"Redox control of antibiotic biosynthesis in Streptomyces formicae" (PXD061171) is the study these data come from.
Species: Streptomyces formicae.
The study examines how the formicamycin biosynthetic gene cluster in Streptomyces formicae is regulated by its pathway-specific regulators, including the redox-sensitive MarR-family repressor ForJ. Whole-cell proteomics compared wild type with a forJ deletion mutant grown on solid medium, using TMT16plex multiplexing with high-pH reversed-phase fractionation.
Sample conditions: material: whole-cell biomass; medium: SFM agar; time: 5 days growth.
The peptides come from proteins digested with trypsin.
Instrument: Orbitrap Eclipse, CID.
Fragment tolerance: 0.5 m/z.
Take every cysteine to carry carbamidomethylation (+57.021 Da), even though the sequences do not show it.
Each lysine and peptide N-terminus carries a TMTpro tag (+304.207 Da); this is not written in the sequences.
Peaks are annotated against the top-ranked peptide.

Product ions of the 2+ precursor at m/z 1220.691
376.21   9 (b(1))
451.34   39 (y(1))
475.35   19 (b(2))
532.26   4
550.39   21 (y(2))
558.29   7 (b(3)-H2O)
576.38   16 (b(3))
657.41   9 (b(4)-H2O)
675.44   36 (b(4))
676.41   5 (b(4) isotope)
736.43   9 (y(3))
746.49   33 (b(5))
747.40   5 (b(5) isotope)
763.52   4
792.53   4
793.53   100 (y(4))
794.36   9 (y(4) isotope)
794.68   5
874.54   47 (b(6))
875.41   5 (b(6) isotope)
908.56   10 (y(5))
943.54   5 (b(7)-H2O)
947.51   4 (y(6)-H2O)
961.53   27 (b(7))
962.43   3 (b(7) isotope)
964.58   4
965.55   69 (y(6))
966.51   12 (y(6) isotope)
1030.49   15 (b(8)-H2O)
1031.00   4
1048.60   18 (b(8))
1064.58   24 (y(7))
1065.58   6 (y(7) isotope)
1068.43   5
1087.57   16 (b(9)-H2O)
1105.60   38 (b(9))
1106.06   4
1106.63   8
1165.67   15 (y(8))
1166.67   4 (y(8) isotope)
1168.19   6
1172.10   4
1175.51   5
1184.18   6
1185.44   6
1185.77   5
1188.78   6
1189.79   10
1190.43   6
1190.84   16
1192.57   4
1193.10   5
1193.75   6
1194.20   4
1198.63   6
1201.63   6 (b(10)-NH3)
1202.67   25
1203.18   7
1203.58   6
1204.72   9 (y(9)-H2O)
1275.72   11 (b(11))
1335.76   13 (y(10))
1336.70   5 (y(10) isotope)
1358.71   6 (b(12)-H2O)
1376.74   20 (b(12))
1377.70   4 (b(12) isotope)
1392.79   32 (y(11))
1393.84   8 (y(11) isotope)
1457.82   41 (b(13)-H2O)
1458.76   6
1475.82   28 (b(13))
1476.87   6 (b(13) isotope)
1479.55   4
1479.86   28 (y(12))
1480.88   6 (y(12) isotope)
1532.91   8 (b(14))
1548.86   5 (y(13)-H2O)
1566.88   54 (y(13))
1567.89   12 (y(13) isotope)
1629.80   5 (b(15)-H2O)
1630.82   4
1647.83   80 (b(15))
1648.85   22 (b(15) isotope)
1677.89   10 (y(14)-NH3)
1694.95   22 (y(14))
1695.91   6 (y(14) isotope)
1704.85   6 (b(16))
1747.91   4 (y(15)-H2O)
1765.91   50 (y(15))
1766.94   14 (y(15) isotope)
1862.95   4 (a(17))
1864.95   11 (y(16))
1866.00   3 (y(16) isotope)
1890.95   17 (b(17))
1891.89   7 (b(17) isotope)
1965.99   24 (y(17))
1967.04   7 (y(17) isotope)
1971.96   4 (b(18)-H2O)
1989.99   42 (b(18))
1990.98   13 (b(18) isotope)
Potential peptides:
1. AVTVAQSSGIGTVGDGWVK 99%
Modifications: only the fixed ones; Elemental formula: C96[13C]14H180N24[15N]4O33; Calculated mass: 2439.3619 Da; Matched intensity: 87%; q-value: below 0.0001